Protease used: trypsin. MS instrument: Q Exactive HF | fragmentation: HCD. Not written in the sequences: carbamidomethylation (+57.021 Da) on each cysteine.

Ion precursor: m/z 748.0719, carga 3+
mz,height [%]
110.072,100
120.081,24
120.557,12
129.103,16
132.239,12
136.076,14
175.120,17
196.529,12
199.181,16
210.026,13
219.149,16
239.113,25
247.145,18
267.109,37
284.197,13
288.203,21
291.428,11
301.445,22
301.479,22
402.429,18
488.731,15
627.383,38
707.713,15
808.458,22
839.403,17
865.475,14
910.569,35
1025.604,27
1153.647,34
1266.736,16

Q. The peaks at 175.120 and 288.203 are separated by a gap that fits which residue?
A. Taking the difference yields 113.083, in agreement with leucine or isoleucine (L/I), residue mass 113.084.

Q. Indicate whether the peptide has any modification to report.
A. Nope.

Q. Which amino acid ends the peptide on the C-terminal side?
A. R = arginine.

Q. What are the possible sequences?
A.
1) HEMVQTLHLQDGLIPLEIR | 99%

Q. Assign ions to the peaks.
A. 175.120 -> y(1), 288.203 -> y(2), 627.383 -> y(5), 910.569 -> y(8), 1025.604 -> y(9), 1153.647 -> y(10), 1266.736 -> y(11), 267.109 -> b(2), 839.403 -> b(7), 488.731 -> b(8)++, 239.113 -> a(2), 284.197 -> int GLI, 110.072 -> Imm-H

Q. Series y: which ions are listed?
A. y1, y2, y5, y8, y9, y10 and y11.

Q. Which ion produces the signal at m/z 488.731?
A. The peak at m/z 488.731 comes from b(8)++, that is, the first 8 residues (HEMVQTLH), charge 2+.

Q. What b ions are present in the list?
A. b2, b7 and b8.

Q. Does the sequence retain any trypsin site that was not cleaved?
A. The peptide contains none.